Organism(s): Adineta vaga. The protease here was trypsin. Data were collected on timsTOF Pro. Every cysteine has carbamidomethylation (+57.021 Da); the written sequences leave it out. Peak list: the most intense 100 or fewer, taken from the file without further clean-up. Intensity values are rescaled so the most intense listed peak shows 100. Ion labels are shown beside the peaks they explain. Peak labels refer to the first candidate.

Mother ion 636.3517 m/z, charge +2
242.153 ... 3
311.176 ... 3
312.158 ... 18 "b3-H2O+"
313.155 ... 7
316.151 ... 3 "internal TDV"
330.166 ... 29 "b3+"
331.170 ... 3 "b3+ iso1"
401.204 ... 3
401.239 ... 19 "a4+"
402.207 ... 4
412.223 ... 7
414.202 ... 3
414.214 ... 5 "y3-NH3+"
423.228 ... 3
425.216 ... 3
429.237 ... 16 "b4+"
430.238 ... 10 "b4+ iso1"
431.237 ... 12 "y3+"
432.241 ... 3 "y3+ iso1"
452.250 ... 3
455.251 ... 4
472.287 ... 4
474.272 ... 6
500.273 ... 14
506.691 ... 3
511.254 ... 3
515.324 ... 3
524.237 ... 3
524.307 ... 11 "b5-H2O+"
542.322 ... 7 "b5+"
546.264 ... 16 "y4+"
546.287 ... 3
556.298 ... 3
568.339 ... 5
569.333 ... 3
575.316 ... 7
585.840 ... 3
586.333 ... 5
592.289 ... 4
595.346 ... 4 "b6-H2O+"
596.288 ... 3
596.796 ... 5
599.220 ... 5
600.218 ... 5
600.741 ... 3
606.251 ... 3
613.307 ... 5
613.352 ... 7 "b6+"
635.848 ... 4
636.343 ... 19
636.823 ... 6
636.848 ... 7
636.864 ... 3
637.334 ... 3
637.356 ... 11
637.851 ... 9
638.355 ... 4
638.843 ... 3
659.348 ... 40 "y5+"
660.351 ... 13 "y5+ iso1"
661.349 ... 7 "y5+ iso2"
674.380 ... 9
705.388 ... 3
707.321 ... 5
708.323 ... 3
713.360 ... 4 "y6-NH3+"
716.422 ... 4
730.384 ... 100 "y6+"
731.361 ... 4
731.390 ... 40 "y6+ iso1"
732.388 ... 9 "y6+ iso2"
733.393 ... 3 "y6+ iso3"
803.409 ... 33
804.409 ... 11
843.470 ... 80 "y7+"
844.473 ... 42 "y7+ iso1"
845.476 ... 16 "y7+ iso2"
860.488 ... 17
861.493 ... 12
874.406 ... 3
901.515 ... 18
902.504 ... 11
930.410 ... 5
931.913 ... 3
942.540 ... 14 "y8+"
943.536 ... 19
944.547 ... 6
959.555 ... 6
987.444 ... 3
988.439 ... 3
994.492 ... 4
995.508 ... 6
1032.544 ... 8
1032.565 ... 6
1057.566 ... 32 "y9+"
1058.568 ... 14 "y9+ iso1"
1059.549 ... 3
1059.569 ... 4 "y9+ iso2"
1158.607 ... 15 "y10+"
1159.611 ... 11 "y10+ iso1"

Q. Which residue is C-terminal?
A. R, that is, arginine.

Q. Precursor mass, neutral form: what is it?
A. With 1.00728 as the proton mass, (m/z − 1.00728) × 2 = 1270.689 Da.

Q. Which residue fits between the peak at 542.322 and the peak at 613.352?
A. Difference 71.030, in line with alanine (A) (residue mass 71.037).

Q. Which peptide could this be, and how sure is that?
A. ITDVLALDQQR (confidence 99%)